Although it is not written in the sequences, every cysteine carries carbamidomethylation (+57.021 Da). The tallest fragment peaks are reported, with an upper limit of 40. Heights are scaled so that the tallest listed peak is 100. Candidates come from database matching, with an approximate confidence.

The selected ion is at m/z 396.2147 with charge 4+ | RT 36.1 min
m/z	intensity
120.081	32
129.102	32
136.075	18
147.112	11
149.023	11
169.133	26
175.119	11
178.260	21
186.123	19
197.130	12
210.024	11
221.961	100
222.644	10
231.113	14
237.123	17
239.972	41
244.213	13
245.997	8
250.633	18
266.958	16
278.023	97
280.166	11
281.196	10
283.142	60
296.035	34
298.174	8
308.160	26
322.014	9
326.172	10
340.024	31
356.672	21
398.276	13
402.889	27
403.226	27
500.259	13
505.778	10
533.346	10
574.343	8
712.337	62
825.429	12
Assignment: EFVPVGKIPDTHSR [90%]
Molecular formula: C71H112N20O21
Calculated monoisotopic mass: 1580.8311 Da
Explained intensity: 27%
Cleavages seen: 6 of 13
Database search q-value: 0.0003
Source protein: Starch-binding domain-containing protein 1 (Stbd1, Q8C7E7)
Protein positions: 114-127
Protein's organism: Mus musculus
Order not fixed by the main ion series: E1-V3, P4-V5, G6-K7, P9-D10, T11-S13
Marked peaks: 120.081 F immonium; 175.119 y1; 250.633 y4(2+); 326.172 IPD internal; 356.672 y6(2+); 398.276 VGKI internal; 402.889 y11(3+); 403.226 y11(3+) 13C; 500.259 y4; 505.778 y9(2+); 712.337 y6; 825.429 y7

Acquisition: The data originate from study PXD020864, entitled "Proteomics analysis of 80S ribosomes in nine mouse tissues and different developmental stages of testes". Sample organism: Mus musculus. Sample conditions: material: liver; time: adult; extract: 80S ribosome (monosome) proteins. The sample was digested using trypsin. Instrument and fragmentation method: Orbitrap Fusion Lumos, HCD.